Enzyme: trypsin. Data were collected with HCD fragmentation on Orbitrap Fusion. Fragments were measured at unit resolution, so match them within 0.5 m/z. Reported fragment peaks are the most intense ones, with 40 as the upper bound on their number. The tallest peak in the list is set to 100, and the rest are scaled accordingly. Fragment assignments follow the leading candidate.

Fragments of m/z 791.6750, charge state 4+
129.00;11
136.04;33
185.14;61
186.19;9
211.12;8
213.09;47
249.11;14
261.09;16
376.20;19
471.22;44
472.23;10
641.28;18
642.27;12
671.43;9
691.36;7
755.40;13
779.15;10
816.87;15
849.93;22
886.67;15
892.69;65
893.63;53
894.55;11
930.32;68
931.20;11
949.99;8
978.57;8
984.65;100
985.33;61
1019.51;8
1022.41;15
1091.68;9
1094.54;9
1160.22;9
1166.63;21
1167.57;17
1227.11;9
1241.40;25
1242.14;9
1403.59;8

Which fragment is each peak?
129.00 (y1-H2O), 136.04 (Imm-Y), 185.14 (a2), 213.09 (b2), 261.09 (y2), 376.20 (b3), 471.22 (y4), 472.23 (y4 isotope), 641.28 (y12++), 671.43 (y6), 779.15 (y20+++), 816.87 (y21+++), 849.93 (y22+++), 930.32 (y24+++), 984.65 (y25+++), 1022.41 (y26+++), 1166.63 (y11), 1167.57 (y11 isotope)

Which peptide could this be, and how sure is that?
VLYLQVLDYDRFSRNDPIGEVSIPLNK - confident

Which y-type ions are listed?
y2, y4, y6, y11, y12, y20, y21, y22, y24, y25 and y26.

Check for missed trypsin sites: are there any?
2 left uncut: after R11 and R14.

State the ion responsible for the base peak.
For m/z 984.65, the assignment is y25+++: the last 25 residues (YLQVLDYDRFSRNDPIGEVSIPLNK), charge 3+.